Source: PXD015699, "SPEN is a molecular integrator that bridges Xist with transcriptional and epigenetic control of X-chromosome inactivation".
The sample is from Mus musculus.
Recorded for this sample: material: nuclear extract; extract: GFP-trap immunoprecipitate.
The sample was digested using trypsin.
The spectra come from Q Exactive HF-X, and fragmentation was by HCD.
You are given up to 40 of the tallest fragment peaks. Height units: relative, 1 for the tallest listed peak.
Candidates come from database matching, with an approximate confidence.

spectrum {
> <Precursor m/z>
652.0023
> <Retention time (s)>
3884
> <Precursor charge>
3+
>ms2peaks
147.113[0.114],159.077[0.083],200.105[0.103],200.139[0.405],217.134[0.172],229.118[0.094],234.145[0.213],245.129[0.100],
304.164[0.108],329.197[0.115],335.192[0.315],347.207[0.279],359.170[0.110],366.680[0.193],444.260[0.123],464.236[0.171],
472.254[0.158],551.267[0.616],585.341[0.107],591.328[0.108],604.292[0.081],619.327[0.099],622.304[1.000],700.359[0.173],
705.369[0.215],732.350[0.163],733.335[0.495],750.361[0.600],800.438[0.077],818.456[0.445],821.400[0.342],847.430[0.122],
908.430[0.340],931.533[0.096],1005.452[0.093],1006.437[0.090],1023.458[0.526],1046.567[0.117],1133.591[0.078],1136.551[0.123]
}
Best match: AKFPFGGLLDSAQASETSK [0.99]
Formula: C87H136N22O29
Theoretical neutral mass: 1952.9844 Da
Mass error: +0.4 ppm
Bonds covered: 16 of 18
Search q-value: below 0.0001
Source protein: Sal-like protein 1 (Sall1, Q9ER74)
Position in protein: 671-689
Marked peaks: y1 (147.11), SA internal (159.08), AQ internal (200.11), b2 (200.14), FP-CO internal (217.13), LD internal (229.12), y2 (234.15), FP internal (245.13), b3-H2O (329.20), y3 (335.19), b3 (347.21), PFGG internal (359.17), y7-H2O++ (366.68), b4 (444.26), y4 (464.24), PFGGL internal (472.25), y5 (551.27), PFGGLL internal (585.34), b5 (591.33), y6-H2O (604.29), y6 (622.30), b7 (705.37), y7-H2O (732.35), y7-NH3 (733.34), y7 (750.36), b8-H2O (800.44), b8 (818.46), y8 (821.40), y9 (908.43), b9 (931.53), y10-H2O (1005.45), y10-NH3 (1006.44), y10 (1023.46), b10 (1046.57), b11 (1133.59), y11 (1136.55)